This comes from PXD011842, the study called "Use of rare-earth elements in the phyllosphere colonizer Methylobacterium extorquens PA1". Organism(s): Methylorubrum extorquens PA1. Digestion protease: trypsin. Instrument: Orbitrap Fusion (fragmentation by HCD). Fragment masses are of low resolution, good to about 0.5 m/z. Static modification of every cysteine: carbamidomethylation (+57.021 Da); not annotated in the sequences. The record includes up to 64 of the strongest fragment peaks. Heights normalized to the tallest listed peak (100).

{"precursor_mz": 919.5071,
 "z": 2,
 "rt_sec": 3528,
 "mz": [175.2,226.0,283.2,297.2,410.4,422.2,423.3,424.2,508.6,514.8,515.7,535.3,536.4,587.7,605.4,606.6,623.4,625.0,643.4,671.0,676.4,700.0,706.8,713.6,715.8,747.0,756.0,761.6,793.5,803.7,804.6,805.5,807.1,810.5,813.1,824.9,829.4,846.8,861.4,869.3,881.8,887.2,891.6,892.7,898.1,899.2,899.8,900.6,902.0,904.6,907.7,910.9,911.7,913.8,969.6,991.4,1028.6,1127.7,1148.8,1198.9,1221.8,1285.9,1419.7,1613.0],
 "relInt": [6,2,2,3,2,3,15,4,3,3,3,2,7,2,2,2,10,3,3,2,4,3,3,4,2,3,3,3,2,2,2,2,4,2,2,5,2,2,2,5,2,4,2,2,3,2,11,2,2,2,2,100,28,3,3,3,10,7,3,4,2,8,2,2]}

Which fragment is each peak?
- 175.2: y1
- 297.2: a3
- 422.2: b4-H2O
- 423.3: b4-NH3
- 424.2: b4-NH3 isotope
- 536.4: b5-NH3
- 623.4: b6-NH3
- 700.0: y13++
- 713.6: y6-H2O
- 793.5: b8-NH3
- 807.1: y15++
- 810.5: b8
- 899.8: y8
- 900.6: y8 isotope
- 910.9: precursor-H2O++
- 1028.6: y9
- 1127.7: y10
- 1198.9: y11
- 1285.9: y12
- 1613.0: y15

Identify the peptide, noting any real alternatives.
QPVDISAVEPASEIVKR 99%